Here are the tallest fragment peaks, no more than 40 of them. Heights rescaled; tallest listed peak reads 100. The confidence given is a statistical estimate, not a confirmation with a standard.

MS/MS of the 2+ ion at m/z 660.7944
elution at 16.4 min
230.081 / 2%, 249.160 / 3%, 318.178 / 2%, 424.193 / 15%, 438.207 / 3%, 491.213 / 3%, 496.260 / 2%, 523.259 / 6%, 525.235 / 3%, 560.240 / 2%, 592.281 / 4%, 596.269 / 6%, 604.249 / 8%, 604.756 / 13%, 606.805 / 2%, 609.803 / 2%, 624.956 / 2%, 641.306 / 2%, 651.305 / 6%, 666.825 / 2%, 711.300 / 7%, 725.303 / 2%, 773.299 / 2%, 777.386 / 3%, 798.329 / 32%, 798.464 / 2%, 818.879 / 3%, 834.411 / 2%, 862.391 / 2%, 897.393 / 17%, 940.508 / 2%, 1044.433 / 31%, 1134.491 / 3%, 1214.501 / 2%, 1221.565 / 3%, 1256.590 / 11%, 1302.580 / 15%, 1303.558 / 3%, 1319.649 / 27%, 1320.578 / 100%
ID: LYM(+15.99)VSDASGSM(+15.99)K - 0.99
Modifications: oxidation on M3 and oxidation on M11
Formula: C54H89N13O21S2
Mass error: +0.4 ppm
Intensity explained: 67%
Bond coverage: 8 of 11
Observed mass: 1319.574 Da
Order not shown by the fragments: G9-K12
Fragment annotation: 249.160 a2, 424.193 b3, 438.207 y4, 523.259 b4, 525.235 y5, 592.281 b5-H2O, 596.269 y6, 604.249 y11++, 711.300 y7, 725.303 b6, 798.329 y8, 897.393 y9, 1044.433 y10, 1320.578 prec

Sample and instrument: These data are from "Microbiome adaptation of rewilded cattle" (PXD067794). Species: Bos taurus. Experimental condition: material: feces; setting: rewilded free-ranging herd, forest and coastal foraging; extract: microbial cell protein, in-gel tryptic digest. The proteins underwent trypsin digestion. Instrument for these spectra: timsTOF Pro.